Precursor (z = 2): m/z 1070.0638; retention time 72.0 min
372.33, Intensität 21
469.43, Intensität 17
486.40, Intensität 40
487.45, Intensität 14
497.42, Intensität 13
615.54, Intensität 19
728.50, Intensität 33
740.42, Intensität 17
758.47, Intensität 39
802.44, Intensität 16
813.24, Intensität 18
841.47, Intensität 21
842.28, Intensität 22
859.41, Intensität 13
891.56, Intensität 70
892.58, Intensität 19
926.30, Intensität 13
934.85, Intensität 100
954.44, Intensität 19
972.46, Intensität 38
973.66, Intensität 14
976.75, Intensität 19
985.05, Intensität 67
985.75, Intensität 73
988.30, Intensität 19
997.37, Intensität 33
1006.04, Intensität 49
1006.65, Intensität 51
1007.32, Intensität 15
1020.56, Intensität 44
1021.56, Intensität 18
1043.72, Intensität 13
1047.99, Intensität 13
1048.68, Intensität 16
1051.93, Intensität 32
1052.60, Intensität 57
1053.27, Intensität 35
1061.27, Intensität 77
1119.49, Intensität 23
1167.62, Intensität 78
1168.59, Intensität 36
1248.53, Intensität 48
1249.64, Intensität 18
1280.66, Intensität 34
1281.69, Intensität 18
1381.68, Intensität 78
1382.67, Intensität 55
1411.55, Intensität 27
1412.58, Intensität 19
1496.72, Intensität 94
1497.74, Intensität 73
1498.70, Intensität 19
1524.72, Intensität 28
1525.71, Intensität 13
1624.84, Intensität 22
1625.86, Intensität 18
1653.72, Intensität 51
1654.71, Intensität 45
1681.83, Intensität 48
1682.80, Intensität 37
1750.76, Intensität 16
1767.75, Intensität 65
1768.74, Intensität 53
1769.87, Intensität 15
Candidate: GITWGKDTLFEYLENPKK [99%]
PTMs: none; Precursor error: +3.9 ppm; Bonds covered: 14 of 17; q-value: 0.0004; Neutral mass: 2138.113 Da; Stretches of unproven order: G1-I2, P16-K18
Identified fragments: 372.33: y3; 486.40: y4; 728.50: y6; 891.56: y7; 1020.56: y8; 1167.62: y9; 1280.66: y10; 1381.68: y11; 1496.72: y12; 1624.84: y13; 813.24: y13²⁺; 1681.83: y14; 934.85: y15²⁺; 985.05: y16²⁺; 758.47: b7; 859.41: b8; 972.46: b9; 1119.49: b10; 1248.53: b11; 1411.55: b12; 1524.72: b13; 1653.72: b14; 1767.75: b15; 740.42: b7-H2O; 842.28: b8-NH3; 954.44: b9-H2O; 1750.76: b15-NH3; 615.54: y5 or a6; 841.47: b8-H2O or y14²⁺; 1061.27: precursor-H2O²⁺; 487.45: y4 isotope; 892.58: y7 isotope; 973.66: b9 isotope; 1021.56: y8 isotope; 1168.59: y9 isotope; 1249.64: b11 isotope; 1281.69: y10 isotope; 1382.67: y11 isotope; 1412.58: b12 isotope; 1497.74: y12 isotope; 1525.71: b13 isotope; 1625.86: y13 isotope; 1654.71: b14 isotope; 1682.80: y14 isotope; 1768.74: b15 isotope

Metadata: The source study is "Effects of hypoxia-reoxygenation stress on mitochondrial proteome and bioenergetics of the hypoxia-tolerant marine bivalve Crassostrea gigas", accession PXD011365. Derived from Magallana gigas. Experimental condition: material: gill mitochondria. Proteins were cut into peptides with trypsin. Ion dissociation was performed by CID. Fragment tolerance: 0.5 m/z.